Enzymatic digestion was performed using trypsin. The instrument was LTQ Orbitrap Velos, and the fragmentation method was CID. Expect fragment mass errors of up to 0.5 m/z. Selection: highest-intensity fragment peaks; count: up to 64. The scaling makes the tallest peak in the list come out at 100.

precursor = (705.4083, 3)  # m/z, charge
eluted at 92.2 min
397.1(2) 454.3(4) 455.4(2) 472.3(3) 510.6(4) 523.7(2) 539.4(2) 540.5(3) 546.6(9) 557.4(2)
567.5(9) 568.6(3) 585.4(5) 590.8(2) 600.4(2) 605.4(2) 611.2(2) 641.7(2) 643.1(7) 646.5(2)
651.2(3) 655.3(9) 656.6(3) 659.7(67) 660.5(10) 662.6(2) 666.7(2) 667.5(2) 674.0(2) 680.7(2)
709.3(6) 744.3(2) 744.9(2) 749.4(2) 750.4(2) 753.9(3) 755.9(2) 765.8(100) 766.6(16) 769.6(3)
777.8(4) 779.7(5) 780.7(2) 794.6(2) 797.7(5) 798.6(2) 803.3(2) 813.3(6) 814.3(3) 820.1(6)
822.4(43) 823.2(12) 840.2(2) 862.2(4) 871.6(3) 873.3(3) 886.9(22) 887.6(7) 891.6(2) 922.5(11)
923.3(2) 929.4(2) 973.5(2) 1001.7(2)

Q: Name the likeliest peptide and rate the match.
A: LGTAEIIVPEAPHLTGLARR [99%]

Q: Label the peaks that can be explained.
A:
454.3 b5-H2O
455.4 b5-H2O isotope
472.3 b5
546.6 y10^2
567.5 b6-H2O
568.6 b6-H2O isotope
585.4 b6
659.7 y12^2
765.8 y14^2
797.7 b8
798.6 b8 isotope
822.4 y15^2
886.9 y16^2
922.5 y17^2

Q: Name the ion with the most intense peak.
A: The m/z 765.8 peak is y14^2, meaning the last 14 residues (IVPEAPHLTGLARR), charge 2+.

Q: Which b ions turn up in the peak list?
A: b5, b6 and b8.

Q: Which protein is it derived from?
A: Molybdenum cofactor biosynthesis protein MoaB (FQA18_12985, A0A6C0UW15), residues 185 to 204; it is shared, with other genes numbering 1.